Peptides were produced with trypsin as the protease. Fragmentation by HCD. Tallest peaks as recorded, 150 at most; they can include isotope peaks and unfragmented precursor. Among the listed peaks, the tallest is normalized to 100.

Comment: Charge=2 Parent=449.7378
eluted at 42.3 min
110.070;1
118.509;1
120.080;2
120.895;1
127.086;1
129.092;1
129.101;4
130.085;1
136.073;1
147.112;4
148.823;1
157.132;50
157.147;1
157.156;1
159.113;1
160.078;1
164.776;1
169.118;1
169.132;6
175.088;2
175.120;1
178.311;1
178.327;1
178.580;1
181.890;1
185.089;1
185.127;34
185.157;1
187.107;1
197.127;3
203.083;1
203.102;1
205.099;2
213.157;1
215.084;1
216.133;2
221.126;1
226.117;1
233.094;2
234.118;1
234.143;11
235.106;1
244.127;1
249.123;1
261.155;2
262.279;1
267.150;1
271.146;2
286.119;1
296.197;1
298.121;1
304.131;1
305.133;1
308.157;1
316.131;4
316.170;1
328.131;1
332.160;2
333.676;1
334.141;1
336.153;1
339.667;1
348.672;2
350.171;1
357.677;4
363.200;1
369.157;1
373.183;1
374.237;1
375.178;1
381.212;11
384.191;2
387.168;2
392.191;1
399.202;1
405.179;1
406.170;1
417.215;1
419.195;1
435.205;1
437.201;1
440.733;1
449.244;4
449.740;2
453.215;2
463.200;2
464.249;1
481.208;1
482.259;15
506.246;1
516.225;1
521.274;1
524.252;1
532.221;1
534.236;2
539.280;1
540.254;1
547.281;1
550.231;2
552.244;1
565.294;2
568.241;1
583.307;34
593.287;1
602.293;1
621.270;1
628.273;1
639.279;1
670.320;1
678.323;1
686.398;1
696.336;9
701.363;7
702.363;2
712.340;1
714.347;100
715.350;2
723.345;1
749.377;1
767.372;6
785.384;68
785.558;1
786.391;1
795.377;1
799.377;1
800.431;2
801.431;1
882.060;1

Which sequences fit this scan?
LAMTTFSK
Posterior probability: 0.99
Alternative assignments: n/a

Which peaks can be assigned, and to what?
- immonium F, 120.080
- y1-H2O+, 129.101
- y1-NH3+, 130.085
- y1+, 147.112
- a2+, 157.132
- internal AM-CO, 175.088
- internal TT-H2O, 185.089
- b2+, 185.127
- internal AM, 203.083
- internal TT, 203.102
- internal MT-CO, 205.099
- internal MT-H2O, 215.084
- y2-H2O+, 216.133
- internal TF-CO, 221.126
- internal MT, 233.094
- y2+, 234.143
- internal FS, 235.106
- internal TF, 249.123
- internal AMT-H2O, 286.119
- internal AMT, 304.131
- internal MTT-H2O, 316.131
- b3+, 316.170
- internal TTF-H2O, 332.160
- internal MTT, 334.141
- internal TFS, 336.153
- y6-H2O++, 348.672
- internal TTF, 350.171
- y6++, 357.677
- y3-H2O+, 363.200
- y3+, 381.212
- y7-H2O++, 384.191
- b4-H2O+, 399.202
- internal AMTT, 405.179
- b4+, 417.215
- internal TTFS, 437.201
- parent-H2O++, 440.733
- parent++, 449.740
- y4-H2O+, 464.249
- internal MTTF, 481.208
- y4+, 482.259
- y5-H2O+, 565.294
- y5+, 583.307
- y6-H2O+, 696.336
- y6+, 714.347
- y6+ iso1, 715.350
- y7-H2O+, 767.372
- y7+, 785.384
- y7+ iso1, 786.391

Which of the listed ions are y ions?
y1, y2, y3, y4, y5, y6 and y7.